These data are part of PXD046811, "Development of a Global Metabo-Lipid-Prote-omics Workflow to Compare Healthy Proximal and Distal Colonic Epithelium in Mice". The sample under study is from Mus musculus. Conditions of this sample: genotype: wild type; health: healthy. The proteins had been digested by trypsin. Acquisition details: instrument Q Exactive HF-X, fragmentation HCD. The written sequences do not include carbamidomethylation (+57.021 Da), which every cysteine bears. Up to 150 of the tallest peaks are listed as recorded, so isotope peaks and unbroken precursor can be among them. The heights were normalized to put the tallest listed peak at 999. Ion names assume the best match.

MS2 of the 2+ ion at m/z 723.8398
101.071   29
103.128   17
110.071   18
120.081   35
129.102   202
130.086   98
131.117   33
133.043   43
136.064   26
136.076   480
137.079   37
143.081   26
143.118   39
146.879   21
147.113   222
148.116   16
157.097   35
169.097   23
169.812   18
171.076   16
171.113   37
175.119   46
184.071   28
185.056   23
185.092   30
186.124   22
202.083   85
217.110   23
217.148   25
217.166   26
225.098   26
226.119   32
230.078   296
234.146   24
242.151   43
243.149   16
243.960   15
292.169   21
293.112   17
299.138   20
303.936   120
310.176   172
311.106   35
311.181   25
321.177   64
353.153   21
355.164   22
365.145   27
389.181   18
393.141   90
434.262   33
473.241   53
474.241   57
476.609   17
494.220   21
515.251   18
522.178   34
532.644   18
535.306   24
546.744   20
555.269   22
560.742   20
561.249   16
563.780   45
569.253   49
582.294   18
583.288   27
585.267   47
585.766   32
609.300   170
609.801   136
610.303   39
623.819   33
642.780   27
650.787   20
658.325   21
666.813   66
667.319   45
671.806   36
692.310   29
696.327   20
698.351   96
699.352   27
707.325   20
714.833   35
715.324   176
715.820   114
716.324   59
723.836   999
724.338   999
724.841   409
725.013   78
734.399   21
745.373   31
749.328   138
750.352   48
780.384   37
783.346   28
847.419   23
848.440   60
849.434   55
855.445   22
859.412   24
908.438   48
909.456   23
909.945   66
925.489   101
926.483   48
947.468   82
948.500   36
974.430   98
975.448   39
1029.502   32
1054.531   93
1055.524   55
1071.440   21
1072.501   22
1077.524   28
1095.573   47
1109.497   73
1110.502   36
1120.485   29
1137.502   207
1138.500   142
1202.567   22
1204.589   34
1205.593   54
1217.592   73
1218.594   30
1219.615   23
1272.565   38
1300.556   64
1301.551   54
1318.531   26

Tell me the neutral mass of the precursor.
1445.665 Da, i.e. (m/z − 1.00728) × 2.

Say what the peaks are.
{"147.113": "y1", "310.176": "y2", "473.241": "y3", "698.351": "y5", "925.489": "y7", "1054.531": "y8", "1217.592": "y9", "609.300": "y9 2+", "666.813": "y10 2+", "230.078": "b2", "393.141": "b3", "522.178": "b4", "749.328": "b6", "974.430": "b8", "1137.502": "b9", "569.253": "b9 2+", "1300.556": "b10", "650.787": "b10 2+", "129.102": "y1-H2O", "130.086": "y1-NH3", "583.288": "y4-H2O", "1120.485": "b9-NH3", "560.742": "b9-NH3 2+", "202.083": "a2", "365.145": "a3", "1109.497": "a9", "1272.565": "a10", "714.833": "p-H2O 2+", "715.324": "p-NH3 2+", "723.836": "p 2+", "226.119": "int. PQ", "293.112": "int. YE", "389.181": "int. PQY", "101.071": "imm. Q", "136.076": "imm. Y", "137.079": "imm. Y isotope", "148.116": "y1 isotope", "311.181": "y2 isotope", "561.249": "b9-NH3 2+ isotope", "609.801": "y9 2+ isotope", "610.303": "y9 2+ 2nd isotope", "667.319": "y10 2+ isotope", "699.352": "y5 isotope", "715.820": "p-NH3 2+ isotope", "716.324": "p-NH3 2+ 2nd isotope", "724.338": "p 2+ isotope", "724.841": "p 2+ 2nd isotope", "1110.502": "a9 isotope", "1138.500": "b9 isotope", "1218.594": "y9 isotope", "1301.551": "b10 isotope"}

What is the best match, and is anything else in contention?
{"NDYEARPQYYK": "high"}
Likely interfering peptide: YM[Oxidation]CENQATISSK, 2+, precursor 724.31. Ions: y2 234.146, b2 311.106, y3 321.177, y4 434.262, y5 535.306, y7 734.399